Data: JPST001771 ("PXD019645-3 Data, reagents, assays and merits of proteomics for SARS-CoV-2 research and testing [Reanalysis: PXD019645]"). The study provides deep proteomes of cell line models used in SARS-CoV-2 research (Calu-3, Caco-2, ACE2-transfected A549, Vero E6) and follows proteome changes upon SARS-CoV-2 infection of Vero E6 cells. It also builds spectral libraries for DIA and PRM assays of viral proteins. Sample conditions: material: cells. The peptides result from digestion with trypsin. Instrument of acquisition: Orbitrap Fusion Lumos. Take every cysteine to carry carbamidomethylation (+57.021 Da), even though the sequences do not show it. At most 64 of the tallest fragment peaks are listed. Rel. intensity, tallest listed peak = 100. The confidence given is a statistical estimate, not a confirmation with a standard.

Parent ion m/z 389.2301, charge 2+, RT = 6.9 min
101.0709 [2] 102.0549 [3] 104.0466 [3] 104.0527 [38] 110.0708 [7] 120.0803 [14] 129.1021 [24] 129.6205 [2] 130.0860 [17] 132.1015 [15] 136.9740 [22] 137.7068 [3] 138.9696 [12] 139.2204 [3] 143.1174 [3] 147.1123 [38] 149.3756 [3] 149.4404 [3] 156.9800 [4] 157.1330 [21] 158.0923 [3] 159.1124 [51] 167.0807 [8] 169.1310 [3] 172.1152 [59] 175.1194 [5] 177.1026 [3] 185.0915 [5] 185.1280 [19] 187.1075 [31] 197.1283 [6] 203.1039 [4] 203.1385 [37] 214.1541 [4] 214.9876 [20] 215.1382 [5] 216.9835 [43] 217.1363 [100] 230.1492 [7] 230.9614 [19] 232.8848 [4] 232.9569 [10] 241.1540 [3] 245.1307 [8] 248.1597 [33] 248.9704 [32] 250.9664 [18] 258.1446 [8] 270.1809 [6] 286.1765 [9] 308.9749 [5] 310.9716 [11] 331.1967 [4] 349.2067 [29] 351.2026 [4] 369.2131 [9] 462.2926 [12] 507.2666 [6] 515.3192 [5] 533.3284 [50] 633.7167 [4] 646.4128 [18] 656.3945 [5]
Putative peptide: MIALTTK
Reliability: almost certain, 99%
Mods: none
Elemental formula: C34H64N8O10S
Calculated mass: 776.4466 Da
Precursor mass error: -1.2 ppm
Explained intensity: 41%
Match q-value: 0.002
Observed mass: 776.446 Da
Order taken from the database: none
Matched peaks: 104.0527 (Imm-M); 129.1021 (y1-H2O); 130.0860 (y1-NH3); 147.1123 (y1); 217.1363 (a2); 230.1492 (y2-H2O); 245.1307 (b2); 248.1597 (y2); 286.1765 (internal ALT); 331.1967 (y3-H2O); 349.2067 (y3); 462.2926 (y4); 515.3192 (y5-H2O); 533.3284 (y5); 646.4128 (y6)